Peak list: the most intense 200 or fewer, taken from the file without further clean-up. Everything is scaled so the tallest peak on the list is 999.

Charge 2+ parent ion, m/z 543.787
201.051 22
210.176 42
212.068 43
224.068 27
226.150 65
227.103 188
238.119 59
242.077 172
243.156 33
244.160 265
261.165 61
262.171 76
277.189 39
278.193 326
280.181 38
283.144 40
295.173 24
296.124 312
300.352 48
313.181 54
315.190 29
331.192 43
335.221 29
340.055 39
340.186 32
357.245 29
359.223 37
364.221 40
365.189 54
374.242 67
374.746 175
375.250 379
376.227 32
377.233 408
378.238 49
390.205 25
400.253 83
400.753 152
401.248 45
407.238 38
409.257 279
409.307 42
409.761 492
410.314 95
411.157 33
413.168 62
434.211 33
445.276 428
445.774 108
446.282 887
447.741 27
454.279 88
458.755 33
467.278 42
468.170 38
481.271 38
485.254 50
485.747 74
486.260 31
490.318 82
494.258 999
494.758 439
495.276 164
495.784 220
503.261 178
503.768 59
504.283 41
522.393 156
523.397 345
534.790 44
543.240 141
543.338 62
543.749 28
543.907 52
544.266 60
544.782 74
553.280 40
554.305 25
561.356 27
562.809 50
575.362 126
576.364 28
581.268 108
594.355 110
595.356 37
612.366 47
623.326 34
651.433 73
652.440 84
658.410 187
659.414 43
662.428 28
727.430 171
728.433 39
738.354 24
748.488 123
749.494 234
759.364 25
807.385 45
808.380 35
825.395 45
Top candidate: EK[Label:2H(4)]S[Phospho]PALPEK[Label:2H(4)]
How sure: 99%
PTMs: a SILAC label on K2, phosphorylation on S3 and a SILAC label on K9
Monoisotopic mass: 1085.5610 Da
Explained intensity: 15%
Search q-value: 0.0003
Organism: Homo sapiens
Precursor neutral mass: 1085.559 Da
Order taken from the database: E1-K2, E8-K9
Matched peaks: 377.233: y3, 244.160: b2-H2O, 658.410: y6, 727.430: y7-H3PO4, 490.318: y4, 262.171: b2, 378.238: y3 M+1, 612.366: b6-H3PO4, 825.395: y7, 807.385: b7, 534.790: parent-H2O++, 331.192: b3-H3PO4, 659.414: y6 M+1, 364.221: y7-H3PO4++, 728.433: y7-H3PO4 M+1, 280.181: y2, 359.223: y3-H2O, 411.157: b3-H2O, 561.356: y5

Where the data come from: Organism(s): Homo sapiens. Recorded for this sample: strain: Jurkat (CD22BBz CAR clone) co-incubated with NALM6; material: cells; time: 15 min co-incubation; extract: phosphopeptides (TiO2 and Fe-NTA enrichment); fraction: high pH fraction 6. The proteins were cleaved with trypsin. Mass spectrometer Q Exactive HF-X, fragmentation HCD.